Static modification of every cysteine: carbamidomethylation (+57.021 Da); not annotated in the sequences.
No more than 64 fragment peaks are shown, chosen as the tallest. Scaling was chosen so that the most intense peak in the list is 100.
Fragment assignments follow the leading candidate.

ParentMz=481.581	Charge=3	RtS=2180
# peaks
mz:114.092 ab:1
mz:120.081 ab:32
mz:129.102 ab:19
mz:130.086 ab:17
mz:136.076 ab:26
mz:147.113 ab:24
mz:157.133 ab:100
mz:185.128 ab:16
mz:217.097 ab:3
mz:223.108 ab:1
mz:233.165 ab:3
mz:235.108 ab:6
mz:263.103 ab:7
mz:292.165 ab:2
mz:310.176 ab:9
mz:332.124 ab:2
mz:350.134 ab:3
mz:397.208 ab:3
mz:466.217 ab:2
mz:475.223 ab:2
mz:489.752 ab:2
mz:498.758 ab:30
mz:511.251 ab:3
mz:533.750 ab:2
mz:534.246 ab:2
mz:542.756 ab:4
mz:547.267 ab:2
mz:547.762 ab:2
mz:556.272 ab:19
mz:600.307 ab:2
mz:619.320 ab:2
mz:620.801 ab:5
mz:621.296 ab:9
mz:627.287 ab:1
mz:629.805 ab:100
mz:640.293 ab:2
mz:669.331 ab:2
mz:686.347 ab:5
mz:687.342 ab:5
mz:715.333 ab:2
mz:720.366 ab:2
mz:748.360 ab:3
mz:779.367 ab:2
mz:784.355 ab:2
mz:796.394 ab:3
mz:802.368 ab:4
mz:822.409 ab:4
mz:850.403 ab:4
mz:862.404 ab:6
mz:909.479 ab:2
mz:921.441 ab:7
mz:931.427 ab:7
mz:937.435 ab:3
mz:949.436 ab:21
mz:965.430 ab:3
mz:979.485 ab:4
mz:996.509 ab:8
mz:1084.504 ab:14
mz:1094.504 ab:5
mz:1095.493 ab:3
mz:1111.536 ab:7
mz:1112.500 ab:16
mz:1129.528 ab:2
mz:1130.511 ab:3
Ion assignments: 147.11 is y1 | 310.18 is y2 | 397.21 is y3 | 511.25 is y4 | 640.29 is y5 | 796.39 is y6 | 909.48 is y7 | 996.51 is y8 | 498.76 is y8++ | 1111.54 is y9 | 556.27 is y9++ | 629.81 is y10++ | 686.35 is y11++ | 185.13 is b2 | 129.10 is y1-H2O | 130.09 is y1-NH3 | 292.17 is y2-H2O | 779.37 is y6-NH3 | 979.49 is y8-NH3 | 489.75 is y8-H2O++ | 1094.50 is y9-NH3 | 547.27 is y9-H2O++ | 547.76 is y9-NH3++ | 620.80 is y10-H2O++ | 621.30 is y10-NH3++ | 157.13 is a2 | 235.11 is FD-CO internal | 263.10 is FD internal | 332.12 is FDS-H2O internal | 350.13 is FDS internal | 120.08 is Imm-F | 136.08 is Imm-Y
Peptide matches:
#1 AIFDSLRENSYK (very strong)
Modifications: none; Monoisotopic mass: 1441.7201 Da; Matched intensity: 77%; Backbone bonds with an ion: 11 of 11; Species: Homo sapiens

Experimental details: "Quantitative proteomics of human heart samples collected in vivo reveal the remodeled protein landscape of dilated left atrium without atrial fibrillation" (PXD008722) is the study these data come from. Sample organism: Homo sapiens. Tissue homogenized, TCA precipitated, reduced/alkylated, Lys-C/trypsin in-solution digest, C18 SepPak desalting, high-pH reversed-phase prefractionation into 12 fractions; nano-LC C18 1 h gradient, Q Exactive HF, positive ESI, data-dependent Top12 HCD. Experimental condition: material: right atrium biopsy; clinical group: mitral valve regurgitation; fraction: 11. Proteins were subjected to digestion with trypsin. Which fragmentation method? HCD.